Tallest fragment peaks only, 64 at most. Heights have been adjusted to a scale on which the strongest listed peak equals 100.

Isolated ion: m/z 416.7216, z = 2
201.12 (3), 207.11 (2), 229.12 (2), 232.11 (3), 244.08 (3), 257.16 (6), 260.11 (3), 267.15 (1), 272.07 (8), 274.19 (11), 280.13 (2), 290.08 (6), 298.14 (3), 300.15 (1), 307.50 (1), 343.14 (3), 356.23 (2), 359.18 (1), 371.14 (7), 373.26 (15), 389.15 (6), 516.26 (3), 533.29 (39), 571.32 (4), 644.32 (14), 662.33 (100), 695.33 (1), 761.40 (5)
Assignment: AVEC(cam)VVR, 99%
Monoisotopic mass: 831.4273 Da | Precursor mass error: +1.6 ppm | From protein: Basic juvenile hormone-suppressible protein 1 (LOC113509921, A0A6J1WF64) | Location: 529-535 | Measured neutral mass: 831.429 Da | Order not shown by the fragments: V6-R7
Assignments: 662.33 y5 | 533.29 y4 | 373.26 y3 | 644.32 y5-H2O | 274.19 y2 | 272.07 internal-EC(cam)-H2O | 371.14 internal-VEC(cam)-H2O | 389.15 internal-VEC(cam) | 257.16 y2-NH3 | 290.08 internal-EC(cam) | 761.40 y6 | 232.11 internal-C(cam)V-CO | 201.12 internal-VE-CO | 260.11 internal-C(cam)V | 516.26 y4-NH3 | 356.23 y3-NH3 | 229.12 internal-VE | 267.15 y4 2+ | 300.15 b3 | 359.18 internal-C(cam)VV

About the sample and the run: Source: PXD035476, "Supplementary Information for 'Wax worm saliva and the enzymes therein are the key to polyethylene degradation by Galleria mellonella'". The sample was sourced from Galleria mellonella. Conditions of this sample: material: saliva; time: larva; medium: beeswax. Enzyme used for proteolysis: trypsin. Data were collected on Q Exactive HF.